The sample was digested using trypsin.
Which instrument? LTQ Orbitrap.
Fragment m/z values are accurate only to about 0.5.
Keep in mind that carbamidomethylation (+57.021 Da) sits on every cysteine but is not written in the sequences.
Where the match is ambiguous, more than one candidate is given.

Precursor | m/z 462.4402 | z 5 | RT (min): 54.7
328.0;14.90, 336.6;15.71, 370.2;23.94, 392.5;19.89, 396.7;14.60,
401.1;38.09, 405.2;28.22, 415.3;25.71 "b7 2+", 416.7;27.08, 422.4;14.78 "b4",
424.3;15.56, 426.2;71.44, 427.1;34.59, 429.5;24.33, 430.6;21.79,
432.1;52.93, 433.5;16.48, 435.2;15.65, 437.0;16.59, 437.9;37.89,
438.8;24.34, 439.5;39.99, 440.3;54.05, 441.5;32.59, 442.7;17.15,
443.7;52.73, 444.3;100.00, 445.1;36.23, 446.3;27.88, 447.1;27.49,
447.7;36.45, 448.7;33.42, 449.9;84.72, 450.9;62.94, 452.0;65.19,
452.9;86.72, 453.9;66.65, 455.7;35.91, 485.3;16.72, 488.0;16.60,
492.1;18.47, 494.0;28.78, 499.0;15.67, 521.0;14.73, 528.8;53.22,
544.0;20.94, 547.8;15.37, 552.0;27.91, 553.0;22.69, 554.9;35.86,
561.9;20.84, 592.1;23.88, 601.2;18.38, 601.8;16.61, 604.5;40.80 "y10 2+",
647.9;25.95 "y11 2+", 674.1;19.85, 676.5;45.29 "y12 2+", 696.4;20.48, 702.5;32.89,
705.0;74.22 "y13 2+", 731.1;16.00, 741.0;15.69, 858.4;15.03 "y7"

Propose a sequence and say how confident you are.
VQGHDYEAGGSVIHPLNLHMK(+6) (99%)

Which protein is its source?
Prenylcysteine oxidase 1 (Pcyox1, Q9CQF9), residues 80 to 100.

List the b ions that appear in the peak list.
b4 and b7.